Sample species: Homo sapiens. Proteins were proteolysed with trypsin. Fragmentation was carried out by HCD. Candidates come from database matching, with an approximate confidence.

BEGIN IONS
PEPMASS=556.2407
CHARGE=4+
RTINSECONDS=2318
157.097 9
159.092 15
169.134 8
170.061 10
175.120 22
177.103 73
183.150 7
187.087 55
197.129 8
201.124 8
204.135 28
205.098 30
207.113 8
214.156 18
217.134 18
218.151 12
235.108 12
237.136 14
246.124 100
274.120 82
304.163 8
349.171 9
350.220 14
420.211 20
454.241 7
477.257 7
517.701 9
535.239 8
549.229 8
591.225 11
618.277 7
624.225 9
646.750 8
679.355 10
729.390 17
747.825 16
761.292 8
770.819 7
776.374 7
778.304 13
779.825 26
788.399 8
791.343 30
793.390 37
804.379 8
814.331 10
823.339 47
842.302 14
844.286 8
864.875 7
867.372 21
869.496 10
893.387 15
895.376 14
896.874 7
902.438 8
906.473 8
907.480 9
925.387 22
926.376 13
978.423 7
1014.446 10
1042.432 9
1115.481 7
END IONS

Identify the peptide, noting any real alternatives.
SWVGFSGGQHHTVC(+57.02)M(+15.99)DSEGK, probability 0.99

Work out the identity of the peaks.
159.092 is immonium W, 204.135 is y2, 246.124 is a2, 274.120 is b2, 420.211 is y4, 535.239 is y5, 549.229 is y15+++, 618.277 is y6-CH4SO, 747.825 is y14-CH4SO++, 770.819 is y14-H2O++, 778.304 is y7-CH4SO, 779.825 is y14++, 791.343 is y15-CH4SO++, 814.331 is y15-H2O++, 823.339 is y15++, 842.302 is y7, 864.875 is y16-CH4SO++, 893.387 is y17-CH4SO++, 896.874 is y16++, 925.387 is y17++, 978.423 is y9-CH4SO, 1115.481 is y10-CH4SO

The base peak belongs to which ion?
m/z 246.124 is identified as a2, representing the first 2 residues (SW), charge 1+, minus CO.

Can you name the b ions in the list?
b2.